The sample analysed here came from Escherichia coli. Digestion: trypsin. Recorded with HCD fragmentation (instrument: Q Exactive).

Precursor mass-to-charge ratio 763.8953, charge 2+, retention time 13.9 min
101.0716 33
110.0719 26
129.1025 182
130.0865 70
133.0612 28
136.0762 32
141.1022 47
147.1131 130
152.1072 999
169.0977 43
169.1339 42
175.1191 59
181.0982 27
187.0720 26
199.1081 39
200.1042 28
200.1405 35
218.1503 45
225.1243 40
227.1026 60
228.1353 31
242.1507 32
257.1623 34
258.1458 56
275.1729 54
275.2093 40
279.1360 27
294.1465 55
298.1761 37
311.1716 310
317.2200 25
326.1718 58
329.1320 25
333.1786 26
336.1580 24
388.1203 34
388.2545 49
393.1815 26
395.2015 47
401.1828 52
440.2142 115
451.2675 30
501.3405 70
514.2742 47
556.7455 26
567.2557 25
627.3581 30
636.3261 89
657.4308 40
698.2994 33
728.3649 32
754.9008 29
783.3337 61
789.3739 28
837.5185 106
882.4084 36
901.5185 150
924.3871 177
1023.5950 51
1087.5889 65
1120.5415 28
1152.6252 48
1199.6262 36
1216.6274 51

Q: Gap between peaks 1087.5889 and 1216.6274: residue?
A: Observed difference: 129.0385. Matching residue: glutamate (E). Residue mass: 129.0426.

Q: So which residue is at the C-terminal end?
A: That is lysine (K).

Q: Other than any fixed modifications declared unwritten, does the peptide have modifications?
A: Yes; crotonylation on K2 and oxidation on M7.

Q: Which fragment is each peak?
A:
* 147.1131 = y1
* 275.1729 = y2
* 388.2545 = y3
* 501.3405 = y4
* 657.4308 = y6
* 901.5185 = y8
* 451.2675 = y8^2+
* 1087.5889 = y10
* 1216.6274 = y11
* 311.1716 = b2
* 440.2142 = b3
* 129.1025 = y1-H2O
* 130.0865 = y1-NH3
* 257.1623 = y2-H2O
* 258.1458 = y2-NH3
* 837.5185 = y8-CH4SO
* 1152.6252 = y11-CH4SO
* 294.1465 = b2-NH3
* 754.9008 = prec-H2O^2+
* 401.1828 = int(PM[Oxidation]GV)
* 514.2742 = int(PM[Oxidation]GVI)
* 627.3581 = int(PM[Oxidation]GVII)
* 101.0716 = imm(Q)

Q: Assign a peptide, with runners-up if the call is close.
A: NK[Crotonyl]EGEPM[Oxidation]GVIIQK
Certainty: 0.99